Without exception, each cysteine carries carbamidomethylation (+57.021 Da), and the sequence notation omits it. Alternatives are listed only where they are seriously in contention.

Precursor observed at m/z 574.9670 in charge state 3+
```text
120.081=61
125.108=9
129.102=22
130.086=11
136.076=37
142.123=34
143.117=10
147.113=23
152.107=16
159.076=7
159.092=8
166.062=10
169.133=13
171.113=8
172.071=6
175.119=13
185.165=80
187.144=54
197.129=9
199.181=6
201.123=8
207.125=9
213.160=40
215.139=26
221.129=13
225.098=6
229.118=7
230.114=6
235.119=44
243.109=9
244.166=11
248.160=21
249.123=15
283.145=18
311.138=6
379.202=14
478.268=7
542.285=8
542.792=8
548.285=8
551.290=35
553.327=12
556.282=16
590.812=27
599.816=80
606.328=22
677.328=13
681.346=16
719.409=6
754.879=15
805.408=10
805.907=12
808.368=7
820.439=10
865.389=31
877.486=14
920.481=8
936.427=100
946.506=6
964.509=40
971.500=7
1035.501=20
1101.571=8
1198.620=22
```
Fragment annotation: y12++ 599.816; F immonium 120.081; a2 187.144; internal-PH 235.119; y10 964.509; Y immonium 136.076; y11++ 551.290; y12-H2O++ 590.812; b2 215.139; y1 147.113; y12 1198.620; y1-H2O 129.102; y6 606.328; y2 248.160; internal-FY-CO 283.145; y13++ 681.346; internal-TF 249.123; y14++ 754.879; y9 877.486; y3 379.202; internal-TF-CO 221.129; y15++ 13C 805.907; y1-NH3 130.086; y15++ 805.408; internal-IG-CO 143.117; internal-PH-CO 207.125; b2-H2O 197.129; y11 1101.571; internal-IG 171.113; y11-H2O++ 542.285; internal-SA 159.076; y4 478.268; y7 719.409; y10-H2O 946.506; internal-HS 225.098; internal-FY 311.138
Plausible peptides:
- LTFYPHSSAIGAVMTK	0.99
Formula: C79H123N19O22S
Monoisotopic mass: 1721.8811 Da
Error: -1.1 ppm
Explained intensity: 59%
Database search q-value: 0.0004
Neutral mass: 1721.879 Da

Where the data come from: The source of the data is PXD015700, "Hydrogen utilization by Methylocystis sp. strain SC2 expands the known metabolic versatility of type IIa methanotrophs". This sample is of Methylocystis hydrogenophila origin. Sample details: strain: SC2; material: cells. Peptides were produced with trypsin as the protease. The measurements were made on Q Exactive.